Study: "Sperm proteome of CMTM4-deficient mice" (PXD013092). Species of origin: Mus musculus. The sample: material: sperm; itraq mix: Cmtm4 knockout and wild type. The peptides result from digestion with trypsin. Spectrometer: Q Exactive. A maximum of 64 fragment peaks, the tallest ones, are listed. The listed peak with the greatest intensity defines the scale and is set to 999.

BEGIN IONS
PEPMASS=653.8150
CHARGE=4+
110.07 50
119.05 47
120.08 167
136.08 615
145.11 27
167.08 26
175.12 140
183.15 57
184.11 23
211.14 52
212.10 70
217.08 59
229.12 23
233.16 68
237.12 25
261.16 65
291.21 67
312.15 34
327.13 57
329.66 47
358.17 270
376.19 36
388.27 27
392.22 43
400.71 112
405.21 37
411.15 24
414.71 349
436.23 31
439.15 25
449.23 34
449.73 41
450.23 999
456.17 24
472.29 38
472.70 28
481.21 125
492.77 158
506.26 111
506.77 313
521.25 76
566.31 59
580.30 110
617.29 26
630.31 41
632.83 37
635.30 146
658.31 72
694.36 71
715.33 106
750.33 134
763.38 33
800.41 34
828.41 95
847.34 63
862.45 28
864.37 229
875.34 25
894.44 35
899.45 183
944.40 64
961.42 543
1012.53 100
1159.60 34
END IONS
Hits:
  (+144.10)-DNFHGLAIFLDTYPNDETTER	secure, 99%
Modifications: an iTRAQ 4-plex tag on the N-terminus
Error: -0.1 ppm
Matched intensity: 85%
From protein: Vesicular integral-membrane protein VIP36 (Lman2, Q9DBH5)
Position in protein: 154-174
Organism: Mus musculus
Neutral mass: 2611.231 Da
Stretches of unproven order: D1-F3, L10-D11, T12-Y13, T19-E20
Peak labels: 450.23 b7++, 136.08 imm. Y, 961.42 y8+, 414.71 b6++, 506.77 b8++, 358.17 b5++, 864.37 y7+, 899.45 b7+, 120.08 imm. F, 635.30 y5+, 175.12 y1+, 750.33 y6+, 481.21 y8++, 506.26 y4+, 580.30 b9++, 715.33 b5+, 1012.53 b8+, 828.41 b6+, 521.25 b3+, 658.31 b4+, 694.36 b11++, 212.10 int PN, 233.16 int IF-CO, 261.16 int IF, 944.40 y8-NH3+, 847.34 y7-NH3+, 217.08 int DT, 327.13 int PND, 110.07 imm. H, 329.66 b4++, 630.31 a4+, 405.21 y3+, 376.19 int FLD, 1159.60 b9+, 800.41 a6+, 472.70 y8-NH3++, 145.11 whole tag, 617.29 y5-H2O+, 456.17 int PNDE, 184.11 int PN-CO, 229.12 int LD